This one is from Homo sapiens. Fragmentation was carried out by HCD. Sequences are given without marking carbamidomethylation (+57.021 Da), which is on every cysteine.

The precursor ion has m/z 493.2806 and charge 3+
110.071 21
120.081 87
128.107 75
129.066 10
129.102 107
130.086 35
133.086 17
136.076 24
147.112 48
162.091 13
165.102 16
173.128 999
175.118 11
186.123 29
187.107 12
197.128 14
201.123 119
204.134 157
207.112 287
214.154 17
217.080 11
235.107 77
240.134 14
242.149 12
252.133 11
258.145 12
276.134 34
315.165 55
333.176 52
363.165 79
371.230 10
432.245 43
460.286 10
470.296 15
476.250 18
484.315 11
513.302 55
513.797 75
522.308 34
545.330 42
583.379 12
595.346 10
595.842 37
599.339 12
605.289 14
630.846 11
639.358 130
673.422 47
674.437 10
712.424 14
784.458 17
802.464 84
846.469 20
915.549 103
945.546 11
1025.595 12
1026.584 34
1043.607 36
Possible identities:
1. SISFQIEKLVEGK	near certain, 99%
Modifications: none; Precursor mass error: +0.8 ppm; Share of listed intensity explained: 90%; Bonds covered: 11 of 12; Protein's organism: Homo sapiens
Fragment assignments:
147.112 → y1
204.134 → y2
333.176 → y3
432.245 → y4
545.330 → y5
673.422 → y6
802.464 → y7
915.549 → y8
1043.607 → y9
522.308 → y9++
595.842 → y10++
639.358 → y11++
201.123 → b2
129.102 → y1-H2O
130.086 → y1-NH3
186.123 → y2-H2O
187.107 → y2-NH3
315.165 → y3-H2O
784.458 → y7-H2O
1025.595 → y9-H2O
1026.584 → y9-NH3
513.302 → y9-H2O++
513.797 → y9-NH3++
630.846 → y11-NH3++
173.128 → a2
207.112 → SF-CO internal
214.154 → QI-CO internal
235.107 → SF internal
240.134 → EK-H2O internal
242.149 → QI internal
258.145 → EK internal
276.134 → FQ internal
363.165 → SFQ internal
371.230 → IEK internal
470.296 → EKLV internal
476.250 → ISFQ internal
484.315 → IEKL internal
120.081 → immonium F